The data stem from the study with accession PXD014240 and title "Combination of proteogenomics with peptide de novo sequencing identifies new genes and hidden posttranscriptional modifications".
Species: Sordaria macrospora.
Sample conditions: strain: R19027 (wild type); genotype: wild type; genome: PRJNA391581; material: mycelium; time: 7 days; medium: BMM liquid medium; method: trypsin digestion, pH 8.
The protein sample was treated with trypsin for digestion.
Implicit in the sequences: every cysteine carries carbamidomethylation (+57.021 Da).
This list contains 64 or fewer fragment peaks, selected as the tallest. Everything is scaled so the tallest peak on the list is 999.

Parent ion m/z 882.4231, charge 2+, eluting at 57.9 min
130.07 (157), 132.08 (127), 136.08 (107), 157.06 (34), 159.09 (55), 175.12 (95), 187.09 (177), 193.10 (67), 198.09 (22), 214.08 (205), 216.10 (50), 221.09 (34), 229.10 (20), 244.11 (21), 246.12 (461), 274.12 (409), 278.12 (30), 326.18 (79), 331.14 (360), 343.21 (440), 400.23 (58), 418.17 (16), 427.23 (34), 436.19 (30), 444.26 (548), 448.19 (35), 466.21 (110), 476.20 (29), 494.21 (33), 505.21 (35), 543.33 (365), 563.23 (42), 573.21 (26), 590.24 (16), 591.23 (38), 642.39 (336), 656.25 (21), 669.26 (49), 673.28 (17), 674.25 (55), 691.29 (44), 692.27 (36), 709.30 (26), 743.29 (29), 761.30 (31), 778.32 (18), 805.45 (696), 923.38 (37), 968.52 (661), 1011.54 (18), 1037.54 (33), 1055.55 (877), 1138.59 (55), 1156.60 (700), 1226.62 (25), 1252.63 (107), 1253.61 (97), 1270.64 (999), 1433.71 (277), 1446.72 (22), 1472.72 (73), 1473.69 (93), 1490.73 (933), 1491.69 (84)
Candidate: SWGYNTSYYVVTPAR
Match probability: 99%
Modified residues: none
Molecular formula: C82H114N20O24
Calculated mass: 1762.8315 Da
Error: +0.1 ppm
Explained intensity: 87%
Backbone bonds with an ion: 12 of 14
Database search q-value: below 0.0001
Protein: PH domain-containing protein (SMACR_06313, A0A8S9A2Y7)
Protein positions: 322-336
Precursor neutral mass: 1762.832 Da
Specificity: one end was not made by the enzyme
Residues the ladder does not order: S1-W2, P13-A14
What each peak is:
130.07 157 n/a
132.08 127 n/a
136.08 107 imm(Y)
157.06 34 n/a
159.09 55 imm(W)
175.12 95 y1
187.09 177 n/a
193.10 67 GY-CO internal
198.09 22 NT-H2O internal
214.08 205 n/a
216.10 50 NT internal
221.09 34 GY internal
229.10 20 n/a
244.11 21 WG internal
246.12 461 a2
274.12 409 b2
278.12 30 YN internal
326.18 79 y3-NH3
331.14 360 b3
343.21 440 y3
400.23 58 n/a
418.17 16 n/a
427.23 34 y4-NH3
436.19 30 GYNT internal
444.26 548 y4
448.19 35 n/a
466.21 110 a4
476.20 29 b4-H2O
494.21 33 b4
505.21 35 n/a
543.33 365 y5
563.23 42 n/a
573.21 26 n/a
590.24 16 b5-H2O
591.23 38 n/a
642.39 336 y6
656.25 21 n/a
669.26 49 n/a
673.28 17 n/a
674.25 55 n/a
691.29 44 b6-H2O
692.27 36 b6-NH3
709.30 26 b6
743.29 29 n/a
761.30 31 n/a
778.32 18 b7-H2O
805.45 696 y7
923.38 37 n/a
968.52 661 y8
1011.54 18 n/a
1037.54 33 y9-H2O
1055.55 877 y9
1138.59 55 y10-H2O
1156.60 700 y10
1226.62 25 n/a
1252.63 107 y11-H2O
1253.61 97 y11-NH3
1270.64 999 y11
1433.71 277 y12
1446.72 22 n/a
1472.72 73 y13-H2O
1473.69 93 y13-NH3
1490.73 933 y13
1491.69 84 n/a